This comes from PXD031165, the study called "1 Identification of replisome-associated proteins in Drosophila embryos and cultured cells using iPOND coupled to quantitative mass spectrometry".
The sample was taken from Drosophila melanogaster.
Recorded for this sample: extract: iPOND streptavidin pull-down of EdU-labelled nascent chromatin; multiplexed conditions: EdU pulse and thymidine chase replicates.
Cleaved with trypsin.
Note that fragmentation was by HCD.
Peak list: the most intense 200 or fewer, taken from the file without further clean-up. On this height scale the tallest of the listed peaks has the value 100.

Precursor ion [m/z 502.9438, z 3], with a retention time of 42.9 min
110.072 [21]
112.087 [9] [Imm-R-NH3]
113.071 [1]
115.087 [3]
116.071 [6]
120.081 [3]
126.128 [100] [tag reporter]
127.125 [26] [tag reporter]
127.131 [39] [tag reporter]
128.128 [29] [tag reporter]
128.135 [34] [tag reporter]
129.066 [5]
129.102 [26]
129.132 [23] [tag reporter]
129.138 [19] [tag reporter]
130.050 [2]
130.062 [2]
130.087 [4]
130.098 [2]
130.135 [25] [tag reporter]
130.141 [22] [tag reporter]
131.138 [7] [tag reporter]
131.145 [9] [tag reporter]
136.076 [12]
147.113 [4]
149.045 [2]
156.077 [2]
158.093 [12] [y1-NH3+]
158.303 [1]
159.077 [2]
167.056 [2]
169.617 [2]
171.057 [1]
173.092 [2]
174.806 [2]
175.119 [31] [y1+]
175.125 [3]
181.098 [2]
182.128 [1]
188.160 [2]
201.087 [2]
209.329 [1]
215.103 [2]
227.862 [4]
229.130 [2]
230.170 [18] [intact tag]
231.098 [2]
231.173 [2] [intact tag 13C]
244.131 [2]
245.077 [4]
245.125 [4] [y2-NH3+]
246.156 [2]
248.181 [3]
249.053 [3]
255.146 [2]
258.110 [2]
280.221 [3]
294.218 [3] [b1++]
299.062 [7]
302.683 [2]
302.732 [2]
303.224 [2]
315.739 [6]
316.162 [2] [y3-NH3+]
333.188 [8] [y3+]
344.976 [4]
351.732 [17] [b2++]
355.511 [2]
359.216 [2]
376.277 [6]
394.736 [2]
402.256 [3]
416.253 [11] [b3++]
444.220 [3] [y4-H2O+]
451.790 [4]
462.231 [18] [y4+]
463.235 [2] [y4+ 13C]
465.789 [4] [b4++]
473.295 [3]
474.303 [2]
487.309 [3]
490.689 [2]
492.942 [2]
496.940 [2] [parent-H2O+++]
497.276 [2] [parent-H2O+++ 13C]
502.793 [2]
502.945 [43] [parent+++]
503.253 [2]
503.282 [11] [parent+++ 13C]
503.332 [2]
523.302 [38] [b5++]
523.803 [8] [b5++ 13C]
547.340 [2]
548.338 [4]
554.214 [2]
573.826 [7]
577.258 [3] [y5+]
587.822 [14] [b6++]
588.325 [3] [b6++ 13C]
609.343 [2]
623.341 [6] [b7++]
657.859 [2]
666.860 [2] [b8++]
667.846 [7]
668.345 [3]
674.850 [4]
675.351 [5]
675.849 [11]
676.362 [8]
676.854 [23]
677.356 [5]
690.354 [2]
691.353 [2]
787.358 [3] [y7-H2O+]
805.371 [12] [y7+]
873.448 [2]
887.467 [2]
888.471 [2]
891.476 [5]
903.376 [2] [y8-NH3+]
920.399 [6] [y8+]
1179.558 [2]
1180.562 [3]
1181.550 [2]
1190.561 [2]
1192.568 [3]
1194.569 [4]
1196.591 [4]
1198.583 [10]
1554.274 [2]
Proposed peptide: (tmt)-K(tmt)DEVDEASR (confidence 0.99)
PTMs: a TMT 6/10/11-plex tag on the N-terminus and a TMT 6/10/11-plex tag on K1; Matched intensity: 65%; Cleavages seen: 8 of 8; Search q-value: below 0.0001; Protein match: Anillin (scra, Q9V4P1); Position in protein: 254-262; Species: Drosophila melanogaster; Observed mass: 1505.810 Da